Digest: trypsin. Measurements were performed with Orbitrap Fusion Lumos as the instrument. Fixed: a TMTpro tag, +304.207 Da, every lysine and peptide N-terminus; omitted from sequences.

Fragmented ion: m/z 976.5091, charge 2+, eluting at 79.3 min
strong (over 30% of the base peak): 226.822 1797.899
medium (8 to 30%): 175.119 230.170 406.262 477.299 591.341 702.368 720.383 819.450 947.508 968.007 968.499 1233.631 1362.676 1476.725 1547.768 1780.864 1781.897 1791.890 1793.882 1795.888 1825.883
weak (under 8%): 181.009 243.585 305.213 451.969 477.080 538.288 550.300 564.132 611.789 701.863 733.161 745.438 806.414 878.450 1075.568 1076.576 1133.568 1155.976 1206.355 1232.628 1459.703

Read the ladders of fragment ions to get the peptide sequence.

A neutral mass of 1951.004 Da follows from the precursor at m/z 976.5091 with charge 2+.

y ions in order from the C-terminus, measured from water plus a proton (19.018):
y1 175.119: +156.101 = R
y ion 550.300: +375.181 = a gap that this step does not resolve
y ion 806.414: +256.114 = tentatively Q + Q
y ion 1133.568: +327.154 = a gap that this step does not resolve
y ion 1232.628: +99.060 = V
Subtract the last y ion from the whole peptide (MH+): 719.38 = a gap that this step does not resolve

The b ions, taken from the N-terminus, build up from a proton (1.007):
b1 406.262: +405.255 = T with the terminal +304.21
b2 477.299: +71.037 = A
b3 591.341: +114.042 = N
b4 720.383: +129.042 = E
b5 819.450: +99.067 = V
b6 947.508: +128.058 = Q
b7 1075.568: +128.060 = Q

Across the two ladders, b 1075.568 to the complement of y 806.414: 71.04 = A

What the steps support is TANEVQQA(256.114 Da)(375.181 Da)R; they leave the rest open.

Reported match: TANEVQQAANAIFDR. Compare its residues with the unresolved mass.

256.114 = ANA (calculated 256.117)
375.181 = IFD (calculated 375.179)
Whole peptide: calculated 1951.008 Da, measured 1951.004.

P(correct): 99%
Interpreted peaks: 175.12: y1; 305.21: intact tag; 406.26: b1; 477.30: b2; 550.30: y4; 591.34: b3; 702.37: b4-H2O; 720.38: b4; 806.41: y7; 819.45: b5; 947.51: b6; 1075.57: b7; 1133.57: y10; 1232.63: y11